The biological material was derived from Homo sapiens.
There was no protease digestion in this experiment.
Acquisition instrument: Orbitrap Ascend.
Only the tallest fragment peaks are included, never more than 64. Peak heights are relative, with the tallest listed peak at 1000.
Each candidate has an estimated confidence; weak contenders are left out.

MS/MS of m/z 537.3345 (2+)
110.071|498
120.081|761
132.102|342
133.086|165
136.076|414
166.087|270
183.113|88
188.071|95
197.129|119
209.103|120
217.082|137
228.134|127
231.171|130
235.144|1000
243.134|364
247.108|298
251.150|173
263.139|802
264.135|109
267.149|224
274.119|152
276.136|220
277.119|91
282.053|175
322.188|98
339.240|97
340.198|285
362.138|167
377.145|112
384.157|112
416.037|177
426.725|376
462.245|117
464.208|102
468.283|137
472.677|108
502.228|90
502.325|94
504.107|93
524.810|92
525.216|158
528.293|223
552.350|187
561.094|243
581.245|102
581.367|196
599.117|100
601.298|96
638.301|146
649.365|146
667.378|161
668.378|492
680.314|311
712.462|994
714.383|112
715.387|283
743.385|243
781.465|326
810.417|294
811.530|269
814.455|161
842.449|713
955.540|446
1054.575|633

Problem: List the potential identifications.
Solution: VYVPLKELL
How sure: 0.95
Lower-ranked matches: none close

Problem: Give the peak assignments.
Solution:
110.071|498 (n/a)
120.081|761 (n/a)
132.102|342 (y1)
133.086|165 (n/a)
136.076|414 (imm(Y))
166.087|270 (n/a)
183.113|88 (n/a)
188.071|95 (n/a)
197.129|119 (n/a)
209.103|120 (n/a)
217.082|137 (n/a)
228.134|127 (n/a)
231.171|130 (n/a)
235.144|1000 (a2)
243.134|364 (n/a)
247.108|298 (n/a)
251.150|173 (n/a)
263.139|802 (b2)
264.135|109 (n/a)
267.149|224 (n/a)
274.119|152 (n/a)
276.136|220 (n/a)
277.119|91 (n/a)
282.053|175 (n/a)
322.188|98 (n/a)
339.240|97 (int PLK)
340.198|285 (n/a)
362.138|167 (n/a)
377.145|112 (n/a)
384.157|112 (n/a)
416.037|177 (n/a)
426.725|376 (n/a)
462.245|117 (n/a)
464.208|102 (n/a)
468.283|137 (int PLKE)
472.677|108 (n/a)
502.228|90 (n/a)
502.325|94 (y4)
504.107|93 (n/a)
524.810|92 (n/a)
525.216|158 (n/a)
528.293|223 (n/a)
552.350|187 (n/a)
561.094|243 (n/a)
581.245|102 (n/a)
581.367|196 (int PLKEL)
599.117|100 (n/a)
601.298|96 (n/a)
638.301|146 (n/a)
649.365|146 (n/a)
667.378|161 (n/a)
668.378|492 (n/a)
680.314|311 (n/a)
712.462|994 (y6)
714.383|112 (n/a)
715.387|283 (n/a)
743.385|243 (n/a)
781.465|326 (n/a)
810.417|294 (n/a)
811.530|269 (y7)
814.455|161 (n/a)
842.449|713 (n/a)
955.540|446 (n/a)
1054.575|633 (n/a)

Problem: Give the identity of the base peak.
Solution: mz=235.144; ion=a2; description=the first 2 residues (VY), charge 1+, minus CO